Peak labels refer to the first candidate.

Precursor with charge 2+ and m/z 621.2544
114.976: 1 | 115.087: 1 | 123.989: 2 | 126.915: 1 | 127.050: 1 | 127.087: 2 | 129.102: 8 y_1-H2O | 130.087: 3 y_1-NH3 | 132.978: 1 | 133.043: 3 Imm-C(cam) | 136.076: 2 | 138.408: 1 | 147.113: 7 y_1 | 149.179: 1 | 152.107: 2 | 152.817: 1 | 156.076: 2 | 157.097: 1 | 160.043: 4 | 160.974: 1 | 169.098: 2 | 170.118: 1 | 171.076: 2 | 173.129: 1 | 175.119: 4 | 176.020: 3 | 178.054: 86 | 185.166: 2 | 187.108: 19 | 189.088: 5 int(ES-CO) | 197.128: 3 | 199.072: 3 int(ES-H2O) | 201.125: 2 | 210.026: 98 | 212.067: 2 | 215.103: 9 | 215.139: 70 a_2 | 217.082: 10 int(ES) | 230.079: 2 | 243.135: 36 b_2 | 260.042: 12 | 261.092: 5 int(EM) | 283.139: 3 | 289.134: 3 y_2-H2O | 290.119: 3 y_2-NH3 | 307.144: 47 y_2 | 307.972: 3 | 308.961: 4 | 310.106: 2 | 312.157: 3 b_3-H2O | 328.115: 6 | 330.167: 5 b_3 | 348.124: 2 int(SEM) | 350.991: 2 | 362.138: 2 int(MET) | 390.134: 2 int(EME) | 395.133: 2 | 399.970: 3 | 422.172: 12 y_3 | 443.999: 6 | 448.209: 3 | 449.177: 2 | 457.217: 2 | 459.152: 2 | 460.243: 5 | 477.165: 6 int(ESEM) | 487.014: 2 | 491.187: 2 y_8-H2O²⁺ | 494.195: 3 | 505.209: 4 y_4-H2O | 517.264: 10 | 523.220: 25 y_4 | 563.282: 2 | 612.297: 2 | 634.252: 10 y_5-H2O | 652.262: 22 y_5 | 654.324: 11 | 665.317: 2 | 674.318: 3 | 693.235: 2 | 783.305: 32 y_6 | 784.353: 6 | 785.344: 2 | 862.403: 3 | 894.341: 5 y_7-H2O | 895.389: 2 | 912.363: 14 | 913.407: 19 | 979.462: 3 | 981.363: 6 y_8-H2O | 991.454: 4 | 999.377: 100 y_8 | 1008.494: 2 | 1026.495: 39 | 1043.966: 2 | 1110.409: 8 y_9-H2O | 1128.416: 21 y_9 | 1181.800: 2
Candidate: LESEMETDC(cam)K (99%)
PTMs: carbamidomethylation on C9; Formula: C48H80N12O22S2; Monoisotopic mass: 1240.4952 Da; Precursor error: -0.7 ppm; Intensity explained: 51%; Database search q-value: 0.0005; Protein match: La-related protein 7 (Larp7, Q05CL8); Position in protein: 407-416; Taxon: Mus musculus; Order taken from the database: none

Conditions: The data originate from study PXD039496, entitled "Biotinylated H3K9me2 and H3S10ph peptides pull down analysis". Species of origin: Mus musculus. Experimental condition: strain: EGFP-SSC cell line; material: spermatogonial stem cell lysate; treatment: H3S10ph peptide bait; time: 48 h differentiation co-culture; extract: biotin-streptavidin peptide pull-down, on-bead digest. Proteins were subjected to digestion with trypsin. The mass spectrometer was Orbitrap Fusion Lumos. The peak lists were processed by MaxQuant, which moves fragments of known charge to their 1+ m/z.